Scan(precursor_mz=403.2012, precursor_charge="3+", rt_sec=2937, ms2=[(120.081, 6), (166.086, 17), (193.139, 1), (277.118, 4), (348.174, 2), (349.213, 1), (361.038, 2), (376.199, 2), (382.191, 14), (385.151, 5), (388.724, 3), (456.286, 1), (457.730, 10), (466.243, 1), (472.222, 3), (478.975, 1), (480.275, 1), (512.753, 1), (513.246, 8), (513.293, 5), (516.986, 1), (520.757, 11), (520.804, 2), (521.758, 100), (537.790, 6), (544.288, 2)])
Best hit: GRFKDFYQF (good, 90%)
Mass error: -0.3 ppm | Explained intensity: 70% | Backbone bonds with an ion: 3 of 8 | Protein: DCN1-like protein 1 (DCUN1D1, Q96GG9) | Position in protein: 152-160 | Measured neutral mass: 1206.582 Da | Residues the ladder does not order: G1-F6
Peaks accounted for: 166.086: y(1), 376.199: b(6)^2, 457.730: b(7)^2, 521.758: b(8)^2, 277.118: y(2)-NH3, 512.753: b(8)-H2O^2, 513.246: b(8)-NH3^2, 120.081: Imm-F

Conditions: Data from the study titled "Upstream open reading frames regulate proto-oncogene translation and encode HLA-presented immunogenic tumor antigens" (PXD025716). Taxon: Homo sapiens. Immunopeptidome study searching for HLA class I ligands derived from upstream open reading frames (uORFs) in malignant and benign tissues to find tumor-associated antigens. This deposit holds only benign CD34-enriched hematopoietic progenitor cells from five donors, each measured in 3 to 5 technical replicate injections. The sample: material: CD34-enriched hematopoietic progenitor cells from mobilized blood; clinical group: benign (no hematological malignancy); extract: HLA class I peptides (W6/32 immunoaffinity); method: nano-LC-MS/MS, Orbitrap Fusion Lumos, CID, positive. Digestion: none; peptides measured without protease treatment. Fragmentation: CID.